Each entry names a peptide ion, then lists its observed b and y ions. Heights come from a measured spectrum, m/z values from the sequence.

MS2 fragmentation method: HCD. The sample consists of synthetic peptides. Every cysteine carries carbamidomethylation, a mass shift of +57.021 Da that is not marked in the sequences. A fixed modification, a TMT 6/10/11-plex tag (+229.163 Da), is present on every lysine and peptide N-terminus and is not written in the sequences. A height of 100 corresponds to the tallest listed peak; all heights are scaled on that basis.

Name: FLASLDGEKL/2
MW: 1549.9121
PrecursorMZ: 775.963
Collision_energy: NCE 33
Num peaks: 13
377.239 86 b1
489.360 43 y2
490.323 71 b2
561.360 57 b3
648.392 29 b4
675.424 100 y4
710.416 43 b9++
761.476 14 b5
790.451 29 y5
876.503 57 b6
990.567 29 y7
1061.604 29 y8
1174.688 14 y9

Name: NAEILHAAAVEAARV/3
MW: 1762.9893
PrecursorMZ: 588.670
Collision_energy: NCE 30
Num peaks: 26
344.213 1 b1
345.224 3 y3
415.250 1 b2
416.262 13 y4
454.264 100 b6++
489.782 78 b7++
497.775 41 y10++
525.301 49 b8++
544.293 24 b3
545.304 27 y5
554.317 4 y11++
560.819 34 b9++
610.353 9 b10++
610.859 9 y12++
644.373 27 y6
657.377 47 b4
674.875 9 b11++
675.380 8 y13++
710.393 4 b12++
710.899 4 y14++
715.410 38 y7
770.461 92 b5
786.447 70 y8
857.484 67 y9
907.520 3 b6
994.543 11 y10

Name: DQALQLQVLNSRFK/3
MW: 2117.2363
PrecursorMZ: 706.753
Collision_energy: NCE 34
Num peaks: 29
340.226 6 y3++
345.197 100 b1
376.276 55 y1
383.742 15 y4++
440.764 9 y5++
473.256 42 b2
497.306 12 y6++
523.344 45 y2
544.293 67 b3
546.840 12 y7++
610.869 18 y8++
657.377 61 b4
667.411 24 y9++
731.441 27 y10++
766.477 6 y4
785.435 76 b5
787.983 24 y11++
798.457 18 b12++
823.501 21 y12++
871.991 3 b13++
880.520 12 y5
887.530 36 y13++
898.520 24 b6
993.604 12 y6
1026.578 21 b7
1092.673 9 y7
1125.646 9 b8
1220.731 12 y8
1333.815 6 y9

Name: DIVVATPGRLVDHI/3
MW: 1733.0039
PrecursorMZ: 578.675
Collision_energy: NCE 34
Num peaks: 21
132.102 3 y1
269.161 11 y2
345.197 7 b1
384.188 3 y3
453.761 11 y8++
458.281 16 b2
504.285 3 y9++
539.804 1 y10++
557.350 37 b3
569.843 4 b9++
626.385 2 b10++
656.418 25 b4
675.919 6 b11++
727.455 21 b5
733.432 100 b12++
801.962 12 b13++
809.463 2 y7
828.503 5 b6
906.516 18 y8
1007.563 3 y9
1078.600 4 y10

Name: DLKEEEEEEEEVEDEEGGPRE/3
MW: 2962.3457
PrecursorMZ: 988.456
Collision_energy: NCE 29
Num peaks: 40
304.162 1 y2
345.197 43 b1
401.214 11 y3
408.273 15 b3++
458.236 8 y4
458.281 6 b2
472.794 39 b4++
515.257 68 y5
537.316 59 b5++
601.837 62 b6++
644.300 33 y6
666.358 64 b7++
730.880 59 b8++
773.342 57 y7
795.401 64 b9++
815.539 2 b3
859.922 67 b10++
888.369 29 y8
924.444 100 b11++
944.582 3 b4
973.978 38 b12++
1017.412 32 y9
1038.499 21 b13++
1073.624 2 b5
1096.013 36 b14++
1116.480 20 y10
1160.534 11 b15++
1202.667 2 b6
1225.055 10 b16++
1245.523 14 y11
1253.566 6 b17++
1282.077 4 b18++
1310.085 9 y20++
1330.603 1 b19++
1331.709 2 b7
1374.566 12 y12
1460.752 1 b8
1503.608 6 y13
1632.651 3 y14
1761.693 2 y15

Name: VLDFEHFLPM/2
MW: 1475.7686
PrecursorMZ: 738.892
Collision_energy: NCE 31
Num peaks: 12
247.111 35 y2
329.239 1 b1
360.195 5 y3
485.763 100 b6++
557.350 9 b3
559.298 42 b7++
615.840 13 b8++
704.418 3 b4
833.461 25 b5
970.520 7 b6
1117.588 5 b7
1230.672 4 b8

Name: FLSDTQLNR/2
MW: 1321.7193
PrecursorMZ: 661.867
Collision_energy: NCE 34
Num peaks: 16
175.119 31 y1
289.162 5 y2
377.239 39 b1
402.246 4 y3
490.323 18 b2
530.305 4 y4
577.355 10 b3
631.352 100 y5
692.382 82 b4
746.379 5 y6
793.429 12 b5
833.411 18 y7
921.488 24 b6
946.495 20 y8
1034.572 8 b7
1148.615 8 b8

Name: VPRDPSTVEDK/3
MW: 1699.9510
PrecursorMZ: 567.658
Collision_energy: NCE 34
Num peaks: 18
291.700 5 b3++
329.239 16 b1
349.213 100 b4++
376.276 29 y1
441.256 5 b6++
491.303 16 y2
491.780 6 b7++
502.777 1 y7++
541.314 6 b8++
605.835 10 b9++
620.345 26 y3
663.349 27 b10++
686.867 23 y10++
697.419 4 b4
719.414 9 y4
820.461 4 y5
907.493 2 y6
1004.546 18 y7

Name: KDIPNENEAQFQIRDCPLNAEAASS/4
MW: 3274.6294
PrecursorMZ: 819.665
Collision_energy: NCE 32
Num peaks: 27
106.050 3 y1
193.082 20 y2
264.119 3 y3
335.156 2 y4
351.731 31 b2++
408.273 23 b3++
513.821 7 b5++
578.342 15 b6++
635.364 22 b7++
699.885 48 b8++
702.455 6 b2
714.728 7 b14+++
735.404 31 b9++
753.071 13 b15+++
799.433 57 b10++
806.414 100 b16+++
815.539 3 b3
838.765 4 b17+++
872.967 10 b11++
876.460 58 b18+++
914.474 68 b19+++
936.996 5 b12++
938.153 49 b20+++
981.167 39 b21+++
993.538 5 b13++
1004.846 10 b22+++
1209.118 6 b16++

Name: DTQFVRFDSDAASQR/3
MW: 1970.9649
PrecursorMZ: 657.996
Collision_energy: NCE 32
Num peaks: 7
175.119 50 y1
532.284 75 y5
619.822 100 b8++
720.852 100 b10++
721.372 100 b4
734.343 50 y7
791.889 25 b12++

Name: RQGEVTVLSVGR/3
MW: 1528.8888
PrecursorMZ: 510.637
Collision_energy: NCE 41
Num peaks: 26
175.119 50 y1
193.639 9 b1++
232.140 14 y2
257.669 4 b2++
266.166 2 y5++
286.179 9 b3++
331.209 16 y3
350.701 86 b4++
400.235 18 b5++
418.241 74 y4
450.759 69 b6++
500.293 50 b7++
531.325 100 y5
556.835 29 b8++
571.351 2 b3
600.351 16 b9++
630.393 45 y6
700.394 23 b4
731.441 50 y7
799.462 7 b5
830.509 14 y8
900.510 14 b6
999.578 9 b7
1016.573 8 y10
1144.632 6 y11
1199.695 2 b9

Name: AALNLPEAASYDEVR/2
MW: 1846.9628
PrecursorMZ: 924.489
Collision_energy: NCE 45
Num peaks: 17
175.119 71 y1
274.187 55 y2
301.207 92 b1
372.244 100 b2
403.230 36 y3
485.328 51 b3
518.257 5 y4
599.371 79 b4
681.320 3 y5
712.456 23 b5
768.352 3 y6
839.389 2 y7
910.427 7 y8
938.551 3 b7
1039.469 1 y9
1136.522 7 y10
1249.606 1 y11